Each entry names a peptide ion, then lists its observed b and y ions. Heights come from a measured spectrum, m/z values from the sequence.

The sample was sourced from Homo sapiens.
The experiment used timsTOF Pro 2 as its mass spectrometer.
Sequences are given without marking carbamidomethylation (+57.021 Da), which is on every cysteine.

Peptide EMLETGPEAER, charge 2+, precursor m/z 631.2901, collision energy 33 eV
658.315/100.0 = y6
601.294/79.6 = y5
759.363/76.3 = y7
261.090/72.9 = b2
1001.490/71.2 = y9
304.162/67.8 = y2
604.265/64.4 = b5
887.382/47.5 = b8
374.174/44.1 = b3
504.241/39.0 = y4
503.217/16.9 = b4
888.406/16.9 = y8

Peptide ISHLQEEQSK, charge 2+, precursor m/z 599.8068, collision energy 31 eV
748.347/100.0 = y6
338.182/92.4 = b3
861.431/88.0 = y7
620.289/87.0 = y5
362.203/83.7 = y3
708.367/65.2 = b6
837.410/65.2 = b7
451.266/44.6 = b4
579.325/41.3 = b5
1085.522/39.1 = y9
998.490/27.2 = y8
965.469/12.0 = b8
491.246/10.9 = y4

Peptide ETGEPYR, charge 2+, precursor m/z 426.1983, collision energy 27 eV
435.235/100.0 = y3
621.299/54.6 = y5
722.347/33.8 = y6
564.278/31.4 = y4
288.119/30.0 = b3
231.098/21.3 = b2
338.182/19.3 = y2

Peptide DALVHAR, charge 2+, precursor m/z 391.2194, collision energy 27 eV
482.283/100.0 = y4
383.215/77.9 = y3
595.367/50.4 = y5
246.156/41.8 = y2
666.405/13.1 = y6
300.155/11.1 = b3
399.224/4.5 = b4

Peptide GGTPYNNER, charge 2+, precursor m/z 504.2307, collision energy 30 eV
792.363/100.0 = y6
216.098/89.6 = b3
418.204/89.6 = y3
532.247/47.9 = y4
695.311/45.8 = y5

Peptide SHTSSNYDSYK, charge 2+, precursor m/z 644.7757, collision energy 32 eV
963.405/100.0 = y8
225.098/99.0 = b2
512.235/60.4 = y4
413.178/47.9 = b4
1064.453/46.9 = y9
326.146/38.5 = b3
310.176/36.5 = y2
614.253/28.1 = b6
876.373/26.0 = y7
777.316/24.0 = b7
397.208/12.5 = y3
675.298/12.5 = y5
892.343/11.5 = b8
789.341/10.4 = y6

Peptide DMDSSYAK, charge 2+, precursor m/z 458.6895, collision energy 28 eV
670.304/100.0 = y6
555.277/66.8 = y5
801.345/37.3 = y7
381.213/31.1 = y3
699.229/25.4 = b6
362.102/19.7 = b3
449.134/13.0 = b4
218.150/12.4 = y2
468.245/5.7 = y4

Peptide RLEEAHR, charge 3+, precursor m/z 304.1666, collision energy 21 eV
377.696/100.0 = y6++
399.235/86.3 = b3
312.178/72.6 = y2
270.192/71.2 = b2
528.278/68.5 = b4
512.258/64.4 = y4
641.300/38.4 = y5
383.215/16.4 = y3

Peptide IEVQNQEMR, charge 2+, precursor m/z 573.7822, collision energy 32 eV
243.134/100.0 = b2
306.159/54.6 = y2
435.202/54.6 = y3
904.431/40.7 = y7
677.304/27.9 = y5
805.362/24.4 = y6
563.261/11.6 = y4

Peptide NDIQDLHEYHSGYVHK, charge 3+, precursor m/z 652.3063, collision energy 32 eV
806.879/100.0 = y13++
863.421/78.3 = y14++
495.743/58.9 = y8++
628.794/56.6 = y10++
284.172/44.2 = y2
920.934/41.9 = y15++
633.281/41.1 = b10++
742.849/41.1 = y12++
343.161/40.3 = b3
230.077/38.8 = b2
414.212/36.4 = y7++
690.357/36.4 = y6
603.325/34.9 = y5
471.220/31.8 = b4
699.331/28.7 = b6
560.265/27.1 = y9++
786.839/26.4 = b13++
904.903/26.4 = b15++
586.247/21.7 = b5
827.416/20.2 = y7
1128.496/20.2 = b9
836.390/17.8 = b7
685.336/7.8 = y11++

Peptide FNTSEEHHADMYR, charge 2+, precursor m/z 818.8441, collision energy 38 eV
792.346/100.0 = y6
262.119/92.7 = b2
469.223/87.3 = y3
655.287/78.2 = y5
929.405/45.5 = y7
845.342/21.8 = b7
1058.447/21.8 = y8